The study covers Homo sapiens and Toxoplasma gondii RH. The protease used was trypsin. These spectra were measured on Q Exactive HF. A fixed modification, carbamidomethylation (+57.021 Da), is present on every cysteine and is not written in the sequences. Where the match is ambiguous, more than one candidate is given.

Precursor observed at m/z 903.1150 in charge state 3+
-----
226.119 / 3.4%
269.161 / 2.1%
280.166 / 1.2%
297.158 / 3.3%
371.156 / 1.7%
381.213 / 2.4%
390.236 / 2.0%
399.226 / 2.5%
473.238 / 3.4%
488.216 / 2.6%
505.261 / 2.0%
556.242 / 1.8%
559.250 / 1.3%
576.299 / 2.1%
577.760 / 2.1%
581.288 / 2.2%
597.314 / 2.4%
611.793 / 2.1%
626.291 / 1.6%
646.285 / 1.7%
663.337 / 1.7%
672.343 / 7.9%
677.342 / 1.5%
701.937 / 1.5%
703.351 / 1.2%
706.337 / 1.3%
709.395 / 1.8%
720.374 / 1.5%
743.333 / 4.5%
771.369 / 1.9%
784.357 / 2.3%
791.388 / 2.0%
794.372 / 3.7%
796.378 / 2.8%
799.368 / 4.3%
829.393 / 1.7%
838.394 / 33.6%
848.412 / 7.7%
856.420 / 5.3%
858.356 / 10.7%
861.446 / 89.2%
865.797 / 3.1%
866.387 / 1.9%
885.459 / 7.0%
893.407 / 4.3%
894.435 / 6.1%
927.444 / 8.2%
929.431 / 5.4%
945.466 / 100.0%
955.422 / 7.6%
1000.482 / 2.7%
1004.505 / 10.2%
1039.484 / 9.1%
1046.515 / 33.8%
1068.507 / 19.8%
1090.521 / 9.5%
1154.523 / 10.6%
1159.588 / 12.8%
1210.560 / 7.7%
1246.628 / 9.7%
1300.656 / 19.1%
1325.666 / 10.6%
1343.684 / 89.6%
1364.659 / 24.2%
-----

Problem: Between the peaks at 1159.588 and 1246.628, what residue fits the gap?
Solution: Delta = 87.040; match: serine (S) (residue mass 87.032).

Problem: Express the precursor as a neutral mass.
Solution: The expression (m/z − 1.00728) × 3 evaluates to 2706.323 Da.

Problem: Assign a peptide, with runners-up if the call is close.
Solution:
1. GPAAPDM(ox)KPSADPIPSLTPGNTADSGVK, 99%

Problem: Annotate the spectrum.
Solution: 226.119 is b3, 269.161 is a4, 297.158 is b4, 371.156 is internal PSAD, 390.236 is y4, 399.226 is internal PSLT, 473.238 is y10^2, 488.216 is internal PDM(ox)K, 505.261 is y5, 576.299 is y6, 577.760 is b12^2, 626.291 is b13^2, 663.337 is y14-H2O^2, 672.343 is y14^2, 677.342 is y7, 720.374 is y15-NH3^2, 784.357 is b8, 791.388 is y8, 848.412 is y9, 861.446 is y18-H2O^2, 927.444 is y10-H2O, 945.466 is y10, 1039.484 is b11, 1046.515 is y11, 1090.521 is b12-CH4SO, 1154.523 is b12, 1159.588 is y12, 1246.628 is y13, 1300.656 is b14-CH4SO, 1325.666 is y27^2, 1343.684 is y14, 1364.659 is b14

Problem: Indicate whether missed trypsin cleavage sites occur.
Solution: Missed cleavages: none.

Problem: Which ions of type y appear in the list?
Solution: y4, y5, y6, y7, y8, y9, y10, y11, y12, y13, y14 and y27.